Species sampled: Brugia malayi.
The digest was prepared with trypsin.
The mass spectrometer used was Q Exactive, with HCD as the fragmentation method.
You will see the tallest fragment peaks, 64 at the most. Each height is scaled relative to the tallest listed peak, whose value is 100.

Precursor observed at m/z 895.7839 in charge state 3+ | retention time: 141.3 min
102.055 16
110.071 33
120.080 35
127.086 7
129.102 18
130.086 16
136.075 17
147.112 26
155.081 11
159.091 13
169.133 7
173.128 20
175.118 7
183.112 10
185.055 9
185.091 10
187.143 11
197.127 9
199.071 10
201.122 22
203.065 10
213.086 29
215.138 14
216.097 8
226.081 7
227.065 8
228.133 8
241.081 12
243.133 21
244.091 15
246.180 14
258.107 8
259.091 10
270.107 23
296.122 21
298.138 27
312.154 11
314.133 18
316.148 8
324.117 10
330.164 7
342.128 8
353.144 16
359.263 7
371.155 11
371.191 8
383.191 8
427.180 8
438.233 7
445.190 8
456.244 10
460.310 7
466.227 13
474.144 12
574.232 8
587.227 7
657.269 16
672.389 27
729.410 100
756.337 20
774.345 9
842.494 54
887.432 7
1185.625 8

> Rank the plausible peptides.
DSLEETVLEGAINEDDILGPDTIVK
How sure: 99%

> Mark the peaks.
imm(E) = 102.055; y1-H2O = 129.102; y1-NH3 = 130.086; y1 = 147.112; b2-H2O = 185.055; b2 = 203.065; y2 = 246.180; int EGA = 258.107; int GPD = 270.107; int PDT-H2O = 296.122; b3-H2O = 298.138; int SLE-H2O = 312.154; int PDT = 314.133; b3 = 316.148; int SLE = 330.164; y3 = 359.263; int GPDT = 371.155; int LEGA = 371.191; int LGPD = 383.191; b4-H2O = 427.180; b4 = 445.190; y4 = 460.310; int NEDD = 474.144; b5 = 574.232; b6-H2O = 657.269; y6 = 672.389; y7 = 729.410; b7-H2O = 756.337; b7 = 774.345; y8 = 842.494; b8 = 887.432; y11 = 1185.625